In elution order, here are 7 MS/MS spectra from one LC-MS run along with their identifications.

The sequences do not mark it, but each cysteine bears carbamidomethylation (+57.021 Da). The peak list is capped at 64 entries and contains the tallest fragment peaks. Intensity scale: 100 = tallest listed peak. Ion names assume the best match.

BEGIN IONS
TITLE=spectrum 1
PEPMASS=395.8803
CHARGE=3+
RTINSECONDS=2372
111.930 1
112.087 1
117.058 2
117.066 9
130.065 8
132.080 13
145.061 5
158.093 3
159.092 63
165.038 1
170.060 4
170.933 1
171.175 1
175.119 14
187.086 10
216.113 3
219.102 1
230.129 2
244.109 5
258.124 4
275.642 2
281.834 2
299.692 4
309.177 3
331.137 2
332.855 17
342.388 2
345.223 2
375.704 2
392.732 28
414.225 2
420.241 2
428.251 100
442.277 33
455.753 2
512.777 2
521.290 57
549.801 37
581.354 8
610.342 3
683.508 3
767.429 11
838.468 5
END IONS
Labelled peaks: 112.087 [imm. R-NH3], 117.066 [a2], 145.061 [b2], 158.093 [y1-NH3], 159.092 [imm. W], 175.119 [y1], 216.113 [internal-GW-CO], 230.129 [internal-WA-CO], 244.109 [internal-GW], 258.124 [internal-WA], 299.692 [y5(2+)], 331.137 [b3], 345.223 [y3], 392.732 [y6(2+)], 414.225 [internal-AWR], 428.251 [y7(2+)], 442.277 [y4], 512.777 [y8-NH3(2+)], 521.290 [y8(2+)], 549.801 [y9(2+)], 581.354 [y5-NH3], 767.429 [y6-NH3], 838.468 [y7-NH3]
Candidates, best first:
  SGWAWRPVAR	99%
Mass error: -1.0 ppm

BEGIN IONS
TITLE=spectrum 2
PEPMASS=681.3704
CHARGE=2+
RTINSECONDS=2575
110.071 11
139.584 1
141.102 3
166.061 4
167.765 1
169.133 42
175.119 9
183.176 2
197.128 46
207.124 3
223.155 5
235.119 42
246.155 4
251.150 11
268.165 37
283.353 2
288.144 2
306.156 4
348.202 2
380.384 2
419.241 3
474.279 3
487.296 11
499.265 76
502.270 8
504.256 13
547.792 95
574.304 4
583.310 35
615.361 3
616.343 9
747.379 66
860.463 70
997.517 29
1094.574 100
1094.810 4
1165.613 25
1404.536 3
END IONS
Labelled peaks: 110.071 [imm. H], 169.133 [a2], 175.119 [y1], 197.128 [b2], 207.124 [internal-PH-CO], 223.155 [internal-HL-CO], 235.119 [internal-PH], 246.155 [y2], 251.150 [internal-HL], 268.165 [b3], 306.156 [internal-APH], 348.202 [internal-PHL], 419.241 [internal-APHL], 487.296 [y4], 499.265 [y8(2+)], 547.792 [y9(2+)], 574.304 [y10-H2O(2+)], 583.310 [y10(2+)], 615.361 [b6], 616.343 [y5], 747.379 [y6], 860.463 [y7], 997.517 [y8], 1094.574 [y9], 1165.613 [y10]
Candidates, best first:
  PVAPHLMEQLAR	99%
Mass error: -1.7 ppm

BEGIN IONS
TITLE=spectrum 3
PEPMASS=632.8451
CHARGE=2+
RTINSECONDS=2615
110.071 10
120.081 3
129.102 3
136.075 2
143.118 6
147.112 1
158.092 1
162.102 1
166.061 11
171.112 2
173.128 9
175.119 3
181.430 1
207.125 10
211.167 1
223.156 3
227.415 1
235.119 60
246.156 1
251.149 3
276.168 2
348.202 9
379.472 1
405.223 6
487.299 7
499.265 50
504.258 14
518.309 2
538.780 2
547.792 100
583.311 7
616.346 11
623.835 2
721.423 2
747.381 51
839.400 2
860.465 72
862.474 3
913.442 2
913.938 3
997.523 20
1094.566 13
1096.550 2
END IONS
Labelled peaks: 110.071 [imm. H], 143.118 [a2], 158.092 [y1-NH3], 171.112 [b2], 175.119 [y1], 207.125 [internal-PH-CO], 223.156 [internal-HL-CO], 235.119 [internal-PH], 246.156 [y2], 251.149 [internal-HL], 348.202 [internal-PHL], 405.223 [b4], 487.299 [y4], 499.265 [y8(2+)], 518.309 [b5], 538.780 [y9-H2O(2+)], 547.792 [y9(2+)], 583.311 [y10(2+)], 616.346 [y5], 623.835 [precursor-H2O(2+)], 747.381 [y6], 860.465 [y7], 997.523 [y8], 1094.566 [y9]
Candidates, best first:
  VAPHLMEQLAR	99%
Mass error: -0.1 ppm

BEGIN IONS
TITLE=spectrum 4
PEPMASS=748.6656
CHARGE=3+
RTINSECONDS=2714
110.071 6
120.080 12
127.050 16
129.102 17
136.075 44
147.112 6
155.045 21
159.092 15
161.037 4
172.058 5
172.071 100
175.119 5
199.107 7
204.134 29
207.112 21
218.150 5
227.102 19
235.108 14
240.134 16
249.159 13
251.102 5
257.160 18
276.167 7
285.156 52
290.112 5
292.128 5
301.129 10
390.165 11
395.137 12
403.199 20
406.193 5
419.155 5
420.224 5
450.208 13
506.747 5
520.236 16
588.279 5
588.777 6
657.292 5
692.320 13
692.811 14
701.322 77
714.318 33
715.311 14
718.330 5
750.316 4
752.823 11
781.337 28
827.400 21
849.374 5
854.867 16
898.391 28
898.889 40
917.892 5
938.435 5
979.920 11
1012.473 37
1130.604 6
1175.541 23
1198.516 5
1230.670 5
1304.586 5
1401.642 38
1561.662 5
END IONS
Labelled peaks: 110.071 [imm. H], 120.080 [imm. F], 129.102 [y1-H2O], 136.075 [imm. Y], 147.112 [y1], 199.107 [internal-PE-CO], 204.134 [y2], 207.112 [internal-SF-CO], 227.102 [internal-PE], 235.108 [internal-SF], 251.102 [internal-YS], 292.128 [internal-SFG], 390.165 [internal-PEY], 406.193 [y4], 506.747 [y10(2+)], 520.236 [y5], 588.279 [y11(2+)], 588.777 [y11(2+) iso1], 657.292 [y6], 692.320 [y13-H2O(2+)], 692.811 [y13-NH3(2+)], 701.322 [y13(2+)], 714.318 [y7], 781.337 [y14(2+)], 827.400 [y8], 917.892 [y17-H2O(2+)], 938.435 [y9-NH3], 1012.473 [y10], 1175.541 [y11], 1304.586 [y12], 1401.642 [y13], 1561.662 [y14]
Candidates, best first:
  NLYSFGCPEYGQLGHNSDGK at M+1	90%

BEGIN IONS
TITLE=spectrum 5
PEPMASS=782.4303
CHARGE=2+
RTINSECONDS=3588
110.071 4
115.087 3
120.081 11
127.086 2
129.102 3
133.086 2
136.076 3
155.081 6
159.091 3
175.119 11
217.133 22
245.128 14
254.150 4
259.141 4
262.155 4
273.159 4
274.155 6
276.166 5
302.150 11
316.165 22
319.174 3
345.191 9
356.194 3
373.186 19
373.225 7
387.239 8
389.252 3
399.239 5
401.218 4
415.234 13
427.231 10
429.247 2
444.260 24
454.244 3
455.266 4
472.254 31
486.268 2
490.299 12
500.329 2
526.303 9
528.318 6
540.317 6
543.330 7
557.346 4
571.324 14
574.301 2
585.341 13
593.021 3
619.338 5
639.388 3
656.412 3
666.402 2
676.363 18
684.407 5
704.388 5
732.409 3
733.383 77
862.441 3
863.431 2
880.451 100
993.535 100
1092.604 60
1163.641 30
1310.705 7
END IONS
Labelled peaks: 120.081 [imm. F], 127.086 [internal-GP-CO], 129.102 [a2], 155.081 [internal-GP], 175.119 [y1], 217.133 [internal-PF-CO], 245.128 [internal-PF], 254.150 [b3], 259.141 [y2-NH3], 276.166 [y2], 302.150 [internal-GPF], 316.165 [internal-PFA], 373.186 [internal-GPFA], 373.225 [a4], 389.252 [y3], 401.218 [b4], 415.234 [internal-PFAV], 444.260 [a5], 454.244 [b5-H2O], 472.254 [b5], 490.299 [y4], 528.318 [internal-PFAVL], 543.330 [a6], 571.324 [b6], 619.338 [y5], 656.412 [a7], 666.402 [b7-H2O], 676.363 [y6], 684.407 [b7], 704.388 [y13(2+)], 733.383 [y7], 862.441 [y8-H2O], 863.431 [y8-NH3], 880.451 [y8], 993.535 [y9], 1092.604 [y10], 1163.641 [y11], 1310.705 [y12]
Candidates, best first:
  VGPFAVLFGGETLTR	99%
Mass error: +0.2 ppm

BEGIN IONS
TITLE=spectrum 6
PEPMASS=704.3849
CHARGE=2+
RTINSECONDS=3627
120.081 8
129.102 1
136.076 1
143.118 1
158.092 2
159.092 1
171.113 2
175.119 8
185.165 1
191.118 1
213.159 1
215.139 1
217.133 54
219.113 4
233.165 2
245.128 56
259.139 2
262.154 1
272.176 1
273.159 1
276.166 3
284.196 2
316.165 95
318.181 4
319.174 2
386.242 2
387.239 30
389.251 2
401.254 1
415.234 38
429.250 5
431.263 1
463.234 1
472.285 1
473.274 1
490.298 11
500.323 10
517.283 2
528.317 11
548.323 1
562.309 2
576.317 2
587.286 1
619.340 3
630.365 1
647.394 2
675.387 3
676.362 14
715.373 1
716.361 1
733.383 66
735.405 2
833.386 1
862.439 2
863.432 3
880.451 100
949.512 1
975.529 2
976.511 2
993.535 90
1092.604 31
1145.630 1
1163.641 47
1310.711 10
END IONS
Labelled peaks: 120.081 [imm. F], 143.118 [internal-AV-CO], 158.092 [y1-NH3], 171.113 [internal-AV], 175.119 [y1], 185.165 [internal-VL-CO], 191.118 [internal-FA-CO], 213.159 [internal-VL], 215.139 [internal-TL], 217.133 [a2], 219.113 [internal-FA], 245.128 [b2], 259.139 [y2-NH3], 276.166 [y2], 284.196 [internal-AVL], 316.165 [b3], 318.181 [internal-FAV], 387.239 [a4], 389.251 [y3], 415.234 [b4], 431.263 [internal-FAVL], 472.285 [y4-H2O], 473.274 [y4-NH3], 490.298 [y4], 500.323 [a5], 528.317 [b5], 619.340 [y5], 647.394 [a6], 675.387 [b6], 676.362 [y6], 715.373 [y7-H2O], 716.361 [y7-NH3], 733.383 [y7], 862.439 [y8-H2O], 863.432 [y8-NH3], 880.451 [y8], 975.529 [y9-H2O], 976.511 [y9-NH3], 993.535 [y9], 1092.604 [y10], 1145.630 [y11-H2O], 1163.641 [y11], 1310.711 [y12]
Candidates, best first:
  PFAVLFGGETLTR	99%
Mass error: -0.4 ppm

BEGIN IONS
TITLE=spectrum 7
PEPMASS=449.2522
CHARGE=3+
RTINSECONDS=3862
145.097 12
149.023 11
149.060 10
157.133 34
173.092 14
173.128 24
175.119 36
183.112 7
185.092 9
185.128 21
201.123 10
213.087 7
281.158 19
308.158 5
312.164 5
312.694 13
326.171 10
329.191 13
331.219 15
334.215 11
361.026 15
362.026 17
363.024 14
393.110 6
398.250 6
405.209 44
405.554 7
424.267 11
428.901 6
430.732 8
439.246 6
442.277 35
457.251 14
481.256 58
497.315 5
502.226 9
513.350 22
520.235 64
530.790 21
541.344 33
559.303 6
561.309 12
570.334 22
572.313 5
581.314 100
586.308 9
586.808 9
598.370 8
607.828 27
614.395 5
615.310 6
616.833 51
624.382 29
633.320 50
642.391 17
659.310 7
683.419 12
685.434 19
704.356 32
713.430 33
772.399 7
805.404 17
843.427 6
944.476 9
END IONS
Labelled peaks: 175.119 [y1], 308.158 [y5-H2O(2+)], 312.694 [b6-H2O(2+)], 405.209 [y3], 424.267 [b4-H2O], 442.277 [b4], 502.226 [y4-H2O], 513.350 [a5], 520.235 [y4], 541.344 [b5], 586.808 [y11-NH3(2+)], 614.395 [a6], 615.310 [y5-H2O], 624.382 [b6-H2O], 633.320 [y5], 642.391 [b6], 685.434 [a7], 704.356 [y6], 713.430 [b7], 805.404 [y7]
Candidates, best first:
  RLATVTALDTER	90%
Mass error: -1.0 ppm

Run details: organism=Homo sapiens. Ions fragmented via HCD.